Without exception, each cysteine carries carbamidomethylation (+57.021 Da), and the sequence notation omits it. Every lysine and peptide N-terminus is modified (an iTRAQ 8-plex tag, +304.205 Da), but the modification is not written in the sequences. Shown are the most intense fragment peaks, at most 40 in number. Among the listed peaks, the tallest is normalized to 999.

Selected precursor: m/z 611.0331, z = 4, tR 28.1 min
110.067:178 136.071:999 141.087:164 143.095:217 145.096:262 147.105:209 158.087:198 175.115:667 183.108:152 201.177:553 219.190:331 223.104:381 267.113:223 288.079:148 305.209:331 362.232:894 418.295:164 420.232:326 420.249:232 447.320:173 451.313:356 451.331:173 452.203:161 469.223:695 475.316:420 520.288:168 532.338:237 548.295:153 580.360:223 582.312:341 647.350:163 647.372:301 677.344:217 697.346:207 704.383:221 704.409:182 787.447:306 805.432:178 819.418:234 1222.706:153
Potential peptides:
* GIGDGTVSYGMDDGDDIYMR [0.90]
Modifications: only the fixed ones; Theoretical neutral mass: 2440.0829 Da; Precursor error: +8.3 ppm; Backbone bonds with an ion: 9 of 19; Measured neutral mass: 2440.103 Da; Order not shown by the fragments: V7-D15, Y18-R20
Labelled peaks: 305.209: tag ion | 362.232: b(1) | 447.320: a(2) | 452.203: y(3)-NH3 | 469.223: y(3) | 475.316: b(2) | 532.338: b(3) | 582.312: y(4) | 647.372: b(4) | 697.346: y(5) | 704.383: b(5) | 805.432: b(6)

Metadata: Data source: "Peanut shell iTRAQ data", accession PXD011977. The sample under study is from Arachis hypogaea. Recorded for this sample: run type: fraction series; material: shell; extract: high-pH reversed-phase peptide fraction; itraq channels: mixed treatment conditions. Protein digestion was performed with trypsin. Which instrument? TripleTOF 5600.